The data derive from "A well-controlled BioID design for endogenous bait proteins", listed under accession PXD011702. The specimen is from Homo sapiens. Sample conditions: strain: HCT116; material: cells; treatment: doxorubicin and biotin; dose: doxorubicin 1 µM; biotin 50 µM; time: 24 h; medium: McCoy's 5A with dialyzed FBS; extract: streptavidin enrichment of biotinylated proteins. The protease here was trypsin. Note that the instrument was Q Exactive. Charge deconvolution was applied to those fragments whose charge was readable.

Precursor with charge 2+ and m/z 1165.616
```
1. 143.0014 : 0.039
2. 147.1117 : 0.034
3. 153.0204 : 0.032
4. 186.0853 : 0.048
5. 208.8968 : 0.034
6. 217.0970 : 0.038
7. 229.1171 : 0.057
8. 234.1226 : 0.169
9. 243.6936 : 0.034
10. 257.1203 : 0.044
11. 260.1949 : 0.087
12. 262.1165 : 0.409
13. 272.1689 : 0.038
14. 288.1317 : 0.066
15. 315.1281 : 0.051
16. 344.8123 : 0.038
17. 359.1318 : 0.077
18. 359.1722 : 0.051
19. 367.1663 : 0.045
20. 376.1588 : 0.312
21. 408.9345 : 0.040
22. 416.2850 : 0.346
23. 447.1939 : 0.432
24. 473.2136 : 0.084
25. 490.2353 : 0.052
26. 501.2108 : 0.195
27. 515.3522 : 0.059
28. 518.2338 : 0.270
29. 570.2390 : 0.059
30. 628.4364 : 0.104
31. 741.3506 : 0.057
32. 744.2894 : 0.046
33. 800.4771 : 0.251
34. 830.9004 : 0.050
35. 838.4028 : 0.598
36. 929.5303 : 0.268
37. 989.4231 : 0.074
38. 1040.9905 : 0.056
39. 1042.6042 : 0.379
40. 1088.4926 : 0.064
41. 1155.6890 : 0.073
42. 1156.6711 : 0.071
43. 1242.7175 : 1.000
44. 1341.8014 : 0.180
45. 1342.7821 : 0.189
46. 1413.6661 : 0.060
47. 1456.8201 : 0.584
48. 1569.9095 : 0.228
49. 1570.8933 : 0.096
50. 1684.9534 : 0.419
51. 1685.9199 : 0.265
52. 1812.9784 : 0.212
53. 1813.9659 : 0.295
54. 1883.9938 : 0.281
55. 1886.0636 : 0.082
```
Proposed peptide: NFNAAQDLDVSLLEGDLVGVIK (confident)
Bonds covered: 18 of 21 | Protein: Dynamin-binding protein (DNMBP, Q6XZF7) | Position in protein: 1295-1316 | Organism: Homo sapiens | Stretches of unproven order: N1-F2, G15-D16, G19-V20
Marked peaks:
  147.1117 y1
  260.1949 y2
  416.2850 y4
  515.3522 y5
  628.4364 y6
  800.4771 y8
  929.5303 y9
  1042.6042 y10
  1155.6890 y11
  1242.7175 y12
  1341.8014 y13
  1456.8201 y14
  1569.9095 y15
  1684.9534 y16
  1812.9784 y17
  1883.9938 y18
  262.1165 b2
  376.1588 b3
  447.1939 b4
  518.2338 b5
  989.4231 b9
  1088.4926 b10
  359.1318 b3-NH3
  501.2108 b5-NH3
  744.2894 b7-NH3
  234.1226 a2
  490.2353 a5
  186.0853 internal NA
  229.1171 internal DL
  257.1203 internal NAA
  315.1281 internal AQD